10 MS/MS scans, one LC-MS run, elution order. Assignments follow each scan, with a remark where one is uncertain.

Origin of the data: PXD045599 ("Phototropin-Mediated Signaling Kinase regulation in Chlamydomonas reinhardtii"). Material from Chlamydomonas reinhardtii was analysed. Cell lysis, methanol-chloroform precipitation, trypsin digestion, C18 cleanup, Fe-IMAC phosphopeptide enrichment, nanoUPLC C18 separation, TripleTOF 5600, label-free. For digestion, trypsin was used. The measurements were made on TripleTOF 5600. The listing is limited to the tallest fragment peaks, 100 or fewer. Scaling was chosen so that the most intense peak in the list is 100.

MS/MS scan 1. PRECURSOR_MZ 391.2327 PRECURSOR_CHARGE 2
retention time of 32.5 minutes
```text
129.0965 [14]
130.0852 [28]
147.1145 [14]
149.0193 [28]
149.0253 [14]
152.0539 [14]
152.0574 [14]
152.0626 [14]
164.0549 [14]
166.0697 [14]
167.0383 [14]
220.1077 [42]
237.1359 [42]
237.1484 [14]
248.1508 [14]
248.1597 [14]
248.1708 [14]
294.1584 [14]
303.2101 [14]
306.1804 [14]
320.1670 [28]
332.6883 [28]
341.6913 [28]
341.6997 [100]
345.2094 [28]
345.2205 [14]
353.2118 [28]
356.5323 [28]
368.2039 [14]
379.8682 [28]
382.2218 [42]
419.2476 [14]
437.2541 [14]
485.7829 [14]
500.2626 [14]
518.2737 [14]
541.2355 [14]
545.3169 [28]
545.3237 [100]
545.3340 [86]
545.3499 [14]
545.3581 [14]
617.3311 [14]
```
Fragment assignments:
147.1145 y1 +K
248.1597 y2 +T
345.2094 y3 +P
545.3340 y5 +TV
341.6997 y6++ +H
237.1359 b2 +VH
437.2541 b4 +TV
130.0852 y1-NH3
332.6883 y6-H2O++
320.1670 b3-H2O
419.2476 b4-H2O
382.2218 prec-H2O++
Possible identities:
1. VHTVPTK (favoured)

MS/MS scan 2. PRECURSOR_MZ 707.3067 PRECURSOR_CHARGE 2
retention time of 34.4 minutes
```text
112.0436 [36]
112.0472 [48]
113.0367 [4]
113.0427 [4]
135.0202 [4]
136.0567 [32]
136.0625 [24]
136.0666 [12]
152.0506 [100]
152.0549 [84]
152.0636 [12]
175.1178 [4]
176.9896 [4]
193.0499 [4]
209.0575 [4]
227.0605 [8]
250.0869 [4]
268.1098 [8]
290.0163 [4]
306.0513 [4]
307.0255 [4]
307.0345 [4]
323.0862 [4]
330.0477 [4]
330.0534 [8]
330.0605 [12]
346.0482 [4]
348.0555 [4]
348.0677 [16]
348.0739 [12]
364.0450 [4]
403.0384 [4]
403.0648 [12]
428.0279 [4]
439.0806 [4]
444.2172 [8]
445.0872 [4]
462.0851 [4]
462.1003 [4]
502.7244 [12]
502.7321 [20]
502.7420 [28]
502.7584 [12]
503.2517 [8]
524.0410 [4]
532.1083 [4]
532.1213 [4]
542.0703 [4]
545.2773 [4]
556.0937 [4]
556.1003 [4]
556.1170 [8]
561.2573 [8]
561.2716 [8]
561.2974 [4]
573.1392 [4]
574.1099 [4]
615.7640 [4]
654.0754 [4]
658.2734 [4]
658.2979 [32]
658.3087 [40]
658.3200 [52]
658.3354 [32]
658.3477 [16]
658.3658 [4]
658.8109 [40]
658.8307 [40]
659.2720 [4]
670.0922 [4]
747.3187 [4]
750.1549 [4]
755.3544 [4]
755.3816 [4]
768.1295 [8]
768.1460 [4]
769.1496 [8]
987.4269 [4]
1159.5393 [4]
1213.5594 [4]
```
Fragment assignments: none made
Possible identities: unknown

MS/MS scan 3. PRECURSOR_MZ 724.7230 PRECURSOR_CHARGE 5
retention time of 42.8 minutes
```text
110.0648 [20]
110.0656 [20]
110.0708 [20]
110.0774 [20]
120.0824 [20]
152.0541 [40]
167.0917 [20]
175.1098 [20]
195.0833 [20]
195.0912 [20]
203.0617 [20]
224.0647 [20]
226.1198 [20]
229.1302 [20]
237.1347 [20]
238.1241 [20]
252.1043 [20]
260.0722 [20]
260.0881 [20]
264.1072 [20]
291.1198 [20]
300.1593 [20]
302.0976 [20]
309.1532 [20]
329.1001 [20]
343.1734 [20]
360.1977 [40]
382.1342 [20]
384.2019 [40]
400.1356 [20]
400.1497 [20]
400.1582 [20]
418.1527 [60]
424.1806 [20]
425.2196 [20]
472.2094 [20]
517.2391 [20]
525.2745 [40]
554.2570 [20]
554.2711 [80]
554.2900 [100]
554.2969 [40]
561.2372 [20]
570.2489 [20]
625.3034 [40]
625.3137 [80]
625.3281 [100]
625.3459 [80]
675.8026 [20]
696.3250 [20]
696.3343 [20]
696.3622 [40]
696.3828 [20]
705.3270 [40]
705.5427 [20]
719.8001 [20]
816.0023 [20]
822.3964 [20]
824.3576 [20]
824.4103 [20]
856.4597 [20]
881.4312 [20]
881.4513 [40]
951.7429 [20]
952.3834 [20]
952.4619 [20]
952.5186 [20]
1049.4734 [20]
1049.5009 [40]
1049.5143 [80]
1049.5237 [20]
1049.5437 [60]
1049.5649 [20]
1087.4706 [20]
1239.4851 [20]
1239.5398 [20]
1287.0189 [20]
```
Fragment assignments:
360.1977 y3 +NAR
554.2711 y5 +GH
625.3137 y6 +A
696.3622 y7 +A
384.2019 y8++ +A
824.4103 y9 +G
881.4312 y10 +G
952.4619 y11 +A
1049.5237 y12 +P
525.2745 y12++
260.0881 b3 +SDG
418.1527 b5 +SA
951.7429 b32+++
1087.4706 b37+++
229.1302 y2-NH3
343.1734 y3-NH3
400.1497 b5-H2O
570.2489 b7-H2O
226.1198 int. PAG
110.0708 H immonium
120.0824 F immonium
Possible identities:
1. SDGSAVAAGHS[Phospho]PSDVHNSGGSGHGGSAFPAGGAAAGHNAR (uncertain)
2. SDGSAVAAGHSPSDVHNS[Phospho]GGSGHGGSAFPAGGAAAGHNAR (outside chance)
3. SDGSAVAAGHSPSDVHNSGGS[Phospho]GHGGSAFPAGGAAAGHNAR (outside chance)
4. SDGSAVAAGHSPSDVHNSGGSGHGGS[Phospho]AFPAGGAAAGHNAR (outside chance)
These differ only in where the modification sits.

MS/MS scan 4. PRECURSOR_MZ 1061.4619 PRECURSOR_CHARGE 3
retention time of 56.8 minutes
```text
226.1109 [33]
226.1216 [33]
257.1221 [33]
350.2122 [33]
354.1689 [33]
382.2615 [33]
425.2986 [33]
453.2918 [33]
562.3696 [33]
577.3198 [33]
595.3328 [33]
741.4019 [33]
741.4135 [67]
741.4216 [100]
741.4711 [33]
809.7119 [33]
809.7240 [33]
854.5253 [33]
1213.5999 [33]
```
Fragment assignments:
741.4216 y6
1213.5999 y10
453.2918 b4
425.2986 a4
Possible identities:
1. KRPAPPAGS[Phospho]DDDDGDLS[Phospho]DDDELPQQQLK (uncertain)

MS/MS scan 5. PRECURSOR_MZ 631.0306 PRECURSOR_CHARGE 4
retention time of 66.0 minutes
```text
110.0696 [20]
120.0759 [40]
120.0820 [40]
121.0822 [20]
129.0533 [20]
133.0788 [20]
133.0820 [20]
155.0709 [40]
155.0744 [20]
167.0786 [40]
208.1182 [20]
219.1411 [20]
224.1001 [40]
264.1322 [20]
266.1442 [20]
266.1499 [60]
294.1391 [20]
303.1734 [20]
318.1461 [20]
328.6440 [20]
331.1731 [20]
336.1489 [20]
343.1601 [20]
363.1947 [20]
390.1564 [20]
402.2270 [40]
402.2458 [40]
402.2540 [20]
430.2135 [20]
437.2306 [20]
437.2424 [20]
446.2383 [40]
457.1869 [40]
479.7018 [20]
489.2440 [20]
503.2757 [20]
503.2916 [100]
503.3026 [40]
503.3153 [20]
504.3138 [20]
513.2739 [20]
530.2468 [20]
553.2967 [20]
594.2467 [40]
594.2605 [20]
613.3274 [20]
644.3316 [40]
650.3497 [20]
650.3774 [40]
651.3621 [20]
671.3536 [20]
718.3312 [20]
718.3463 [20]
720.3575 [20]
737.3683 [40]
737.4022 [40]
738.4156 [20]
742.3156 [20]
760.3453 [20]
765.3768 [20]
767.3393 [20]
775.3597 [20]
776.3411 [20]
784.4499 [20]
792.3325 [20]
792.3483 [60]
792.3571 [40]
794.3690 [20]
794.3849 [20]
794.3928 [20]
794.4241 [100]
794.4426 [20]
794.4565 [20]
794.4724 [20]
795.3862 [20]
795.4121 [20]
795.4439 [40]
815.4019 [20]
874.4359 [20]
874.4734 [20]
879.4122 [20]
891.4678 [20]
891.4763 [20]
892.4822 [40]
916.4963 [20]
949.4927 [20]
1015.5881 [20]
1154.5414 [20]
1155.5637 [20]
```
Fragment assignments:
303.1734 y2 +QR
402.2458 y3 +V
503.2916 y4 +T
650.3497 y5 +F
737.4022 y6 +S
794.4241 y7 +G
891.4678 y8 +P
446.2383 y8++
792.3483 b7
720.3575 y6-NH3
874.4359 y8-NH3
437.2306 y8-H2O++
1154.5414 b11-H3PO4
110.0696 H immonium
120.0820 F immonium
Possible identities:
1. TPHHDGFPS[Phospho]PVGS[Phospho]PGPGSFTVQR (favoured)
2. T[Phospho]PHHDGFPSPVGS[Phospho]PGPGSFTVQR (outside chance)
3. T[Phospho]PHHDGFPS[Phospho]PVGSPGPGSFTVQR (outside chance)
These differ only in where the modification sits.

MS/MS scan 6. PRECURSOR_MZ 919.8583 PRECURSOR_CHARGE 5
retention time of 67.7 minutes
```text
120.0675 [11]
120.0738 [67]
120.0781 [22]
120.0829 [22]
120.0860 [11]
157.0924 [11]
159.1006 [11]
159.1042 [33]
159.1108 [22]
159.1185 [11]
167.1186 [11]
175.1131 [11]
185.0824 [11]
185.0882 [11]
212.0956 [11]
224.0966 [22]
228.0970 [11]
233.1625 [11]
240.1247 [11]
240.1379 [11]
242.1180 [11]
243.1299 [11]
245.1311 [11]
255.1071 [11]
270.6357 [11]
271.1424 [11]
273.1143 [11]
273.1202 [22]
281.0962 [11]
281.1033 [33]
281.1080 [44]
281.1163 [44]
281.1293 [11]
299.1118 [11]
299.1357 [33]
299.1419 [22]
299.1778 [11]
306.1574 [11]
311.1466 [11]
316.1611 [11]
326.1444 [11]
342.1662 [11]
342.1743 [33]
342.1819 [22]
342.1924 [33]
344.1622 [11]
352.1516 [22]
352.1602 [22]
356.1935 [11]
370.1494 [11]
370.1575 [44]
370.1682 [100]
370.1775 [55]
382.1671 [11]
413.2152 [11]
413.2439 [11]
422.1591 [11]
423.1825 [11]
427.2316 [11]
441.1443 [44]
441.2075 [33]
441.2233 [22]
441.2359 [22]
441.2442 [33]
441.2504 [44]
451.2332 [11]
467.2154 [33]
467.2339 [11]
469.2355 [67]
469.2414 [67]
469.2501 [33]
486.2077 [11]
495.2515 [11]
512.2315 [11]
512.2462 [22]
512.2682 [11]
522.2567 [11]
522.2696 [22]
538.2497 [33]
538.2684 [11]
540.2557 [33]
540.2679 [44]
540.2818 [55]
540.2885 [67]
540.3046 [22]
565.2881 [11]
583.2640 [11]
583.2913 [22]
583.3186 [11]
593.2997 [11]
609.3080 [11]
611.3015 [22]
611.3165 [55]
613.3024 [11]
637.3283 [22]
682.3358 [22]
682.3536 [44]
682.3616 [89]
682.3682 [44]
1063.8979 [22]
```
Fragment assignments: none made
Possible identities: no reliable match

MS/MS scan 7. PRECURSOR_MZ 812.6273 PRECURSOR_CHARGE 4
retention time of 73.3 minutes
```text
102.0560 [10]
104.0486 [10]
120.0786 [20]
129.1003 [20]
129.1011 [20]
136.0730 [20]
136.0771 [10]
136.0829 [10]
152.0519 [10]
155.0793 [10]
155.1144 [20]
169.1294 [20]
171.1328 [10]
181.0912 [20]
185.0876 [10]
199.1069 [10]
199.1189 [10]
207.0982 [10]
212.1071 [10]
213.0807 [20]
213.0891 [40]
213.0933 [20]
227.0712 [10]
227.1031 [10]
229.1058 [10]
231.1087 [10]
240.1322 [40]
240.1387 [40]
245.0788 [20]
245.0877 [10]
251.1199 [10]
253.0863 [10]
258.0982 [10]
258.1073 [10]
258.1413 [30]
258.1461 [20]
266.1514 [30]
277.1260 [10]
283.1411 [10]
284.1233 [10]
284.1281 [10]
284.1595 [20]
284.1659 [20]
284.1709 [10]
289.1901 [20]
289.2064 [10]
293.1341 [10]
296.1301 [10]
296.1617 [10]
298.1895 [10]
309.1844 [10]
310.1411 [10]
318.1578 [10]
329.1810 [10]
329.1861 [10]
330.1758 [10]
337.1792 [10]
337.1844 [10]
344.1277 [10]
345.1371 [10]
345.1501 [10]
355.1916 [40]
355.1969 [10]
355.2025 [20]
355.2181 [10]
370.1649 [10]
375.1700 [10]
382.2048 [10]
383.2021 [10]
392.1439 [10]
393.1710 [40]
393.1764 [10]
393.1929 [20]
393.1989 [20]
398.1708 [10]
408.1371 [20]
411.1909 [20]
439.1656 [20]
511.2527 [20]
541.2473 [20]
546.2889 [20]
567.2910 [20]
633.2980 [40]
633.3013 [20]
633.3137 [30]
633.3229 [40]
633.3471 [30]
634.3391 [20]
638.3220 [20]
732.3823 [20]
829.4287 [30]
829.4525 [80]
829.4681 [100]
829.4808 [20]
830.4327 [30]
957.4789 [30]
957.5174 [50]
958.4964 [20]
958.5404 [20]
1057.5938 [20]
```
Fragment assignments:
289.1901 y3 +AAK
546.2889 y6 +AAD
633.3229 y7 +S
732.3823 y8 +V
829.4525 y9 +P
957.5174 y11 +GA
258.1461 b3 +GTV
329.1810 b4 +A
129.1011 y1-H2O
240.1322 b3-H2O
382.2048 b5-H2O
511.2527 b6-H2O
102.0560 E immonium
120.0786 F immonium
136.0771 Y immonium
Possible identities:
1. GTVAAEKTEY[Phospho]EDEFMPDPTVGAPVSAADAAK (uncertain)
2. GTVAAEKT[Phospho]EYEDEFMPDPTVGAPVSAADAAK (outside chance)
These differ only in where the modification sits.

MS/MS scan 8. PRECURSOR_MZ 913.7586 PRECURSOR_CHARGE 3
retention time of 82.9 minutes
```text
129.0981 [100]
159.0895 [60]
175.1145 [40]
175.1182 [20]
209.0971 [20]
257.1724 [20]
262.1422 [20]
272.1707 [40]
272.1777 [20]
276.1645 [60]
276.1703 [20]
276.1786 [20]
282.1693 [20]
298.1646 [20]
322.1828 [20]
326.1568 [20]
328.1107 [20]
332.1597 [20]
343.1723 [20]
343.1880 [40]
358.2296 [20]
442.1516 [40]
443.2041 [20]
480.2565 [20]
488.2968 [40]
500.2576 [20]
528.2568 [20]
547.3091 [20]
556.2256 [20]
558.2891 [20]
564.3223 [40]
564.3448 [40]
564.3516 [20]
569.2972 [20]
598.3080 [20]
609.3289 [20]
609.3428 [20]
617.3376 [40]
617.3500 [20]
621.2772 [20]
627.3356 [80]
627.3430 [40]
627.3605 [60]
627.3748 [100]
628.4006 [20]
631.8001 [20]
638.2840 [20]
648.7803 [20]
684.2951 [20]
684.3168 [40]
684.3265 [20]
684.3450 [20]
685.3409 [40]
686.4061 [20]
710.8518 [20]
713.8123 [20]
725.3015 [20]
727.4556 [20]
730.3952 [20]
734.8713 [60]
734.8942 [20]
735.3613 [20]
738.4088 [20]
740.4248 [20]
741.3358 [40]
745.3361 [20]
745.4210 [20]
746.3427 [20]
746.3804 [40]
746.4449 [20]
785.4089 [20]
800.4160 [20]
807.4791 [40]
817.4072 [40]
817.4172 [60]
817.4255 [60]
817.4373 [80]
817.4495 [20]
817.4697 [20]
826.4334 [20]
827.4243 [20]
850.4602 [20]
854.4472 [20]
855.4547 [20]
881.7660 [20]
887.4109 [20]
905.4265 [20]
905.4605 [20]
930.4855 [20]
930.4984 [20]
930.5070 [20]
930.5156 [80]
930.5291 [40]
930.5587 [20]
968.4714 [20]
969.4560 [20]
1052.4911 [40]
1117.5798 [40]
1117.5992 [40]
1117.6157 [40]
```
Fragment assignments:
175.1182 y1 +R
488.2968 y4 +ANK
617.3376 y5 +E
746.3804 y6 +E
817.4172 y7 +A
930.4984 y8 +L
343.1880 b2 +RW
684.3168 b5 +PED
741.3358 b6 +G
968.4714 b8 +IN
326.1568 b2-NH3
713.8123 b12-H3PO4++
159.0895 W immonium
Possible identities:
1. RWPEDGINT[Phospho]EDMVWLAEEANKR (secure)
PTMs: phosphorylation on T9 | Calculated monoisotopic mass: 2738.2160 Da

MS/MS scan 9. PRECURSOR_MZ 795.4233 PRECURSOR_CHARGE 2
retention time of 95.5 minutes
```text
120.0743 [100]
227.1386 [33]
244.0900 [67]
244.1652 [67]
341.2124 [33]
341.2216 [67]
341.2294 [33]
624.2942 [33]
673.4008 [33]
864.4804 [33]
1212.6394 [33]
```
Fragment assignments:
244.1652 y2 +PK
341.2216 y3 +P
244.0900 b2 +DQ
227.1386 y2-NH3
Possible identities:
1. DQIYDIFQLLPPK (uncertain)

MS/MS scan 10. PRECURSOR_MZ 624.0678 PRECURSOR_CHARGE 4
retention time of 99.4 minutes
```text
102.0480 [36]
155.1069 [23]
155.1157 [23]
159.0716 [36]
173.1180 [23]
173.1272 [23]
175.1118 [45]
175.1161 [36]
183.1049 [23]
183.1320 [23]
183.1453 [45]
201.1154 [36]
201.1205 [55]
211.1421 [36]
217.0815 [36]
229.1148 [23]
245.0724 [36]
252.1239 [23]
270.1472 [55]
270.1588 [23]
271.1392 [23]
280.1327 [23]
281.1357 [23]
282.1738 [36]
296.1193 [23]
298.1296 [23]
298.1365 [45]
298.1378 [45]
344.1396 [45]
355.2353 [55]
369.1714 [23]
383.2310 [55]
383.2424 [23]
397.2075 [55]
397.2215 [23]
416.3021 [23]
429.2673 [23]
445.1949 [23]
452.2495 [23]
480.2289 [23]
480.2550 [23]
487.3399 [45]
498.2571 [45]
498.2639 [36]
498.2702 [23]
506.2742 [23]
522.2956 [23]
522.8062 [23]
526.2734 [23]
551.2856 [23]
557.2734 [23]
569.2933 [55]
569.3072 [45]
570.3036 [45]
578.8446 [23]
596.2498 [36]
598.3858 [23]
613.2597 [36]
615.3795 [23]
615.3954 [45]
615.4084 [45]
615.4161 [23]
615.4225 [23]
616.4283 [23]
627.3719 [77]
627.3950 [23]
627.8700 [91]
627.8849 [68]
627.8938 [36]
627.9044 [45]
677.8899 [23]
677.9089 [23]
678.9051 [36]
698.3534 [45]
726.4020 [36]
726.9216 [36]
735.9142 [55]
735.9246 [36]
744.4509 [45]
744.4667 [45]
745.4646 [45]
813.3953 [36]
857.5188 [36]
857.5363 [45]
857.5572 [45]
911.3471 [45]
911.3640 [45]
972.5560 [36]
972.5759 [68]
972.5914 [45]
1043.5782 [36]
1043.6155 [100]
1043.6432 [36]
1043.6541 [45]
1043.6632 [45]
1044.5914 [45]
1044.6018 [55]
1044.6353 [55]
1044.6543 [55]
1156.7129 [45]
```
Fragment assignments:
175.1161 y1 +R
416.3021 y3 +LK
487.3399 y4 +A
615.3954 y5 +Q
744.4509 y6 +E
857.5188 y7 +L
429.2673 y7++
972.5560 y8 +D
1043.5782 y9 +A
522.2956 y9++
578.8446 y10++ +I
627.3719 y11++ +P
677.8899 y12++ +T
201.1205 b2 +SL
911.3471 b8
726.4020 y13-H2O++
270.1472 b3-H3PO4
383.2310 b4-H3PO4
498.2571 b5-H3PO4
569.2933 b6-H3PO4
698.3534 b7-H3PO4
173.1272 a2
445.1949 int. DLDT
627.8700 y11++ isotope
Possible identities:
1. SLS[Phospho]LDAEDLDTPIADLEQALKR (uncertain)
2. S[Phospho]LSLDAEDLDTPIADLEQALKR (outside chance)
3. SLSLDAEDLDT[Phospho]PIADLEQALKR (outside chance)
These differ only in where the modification sits.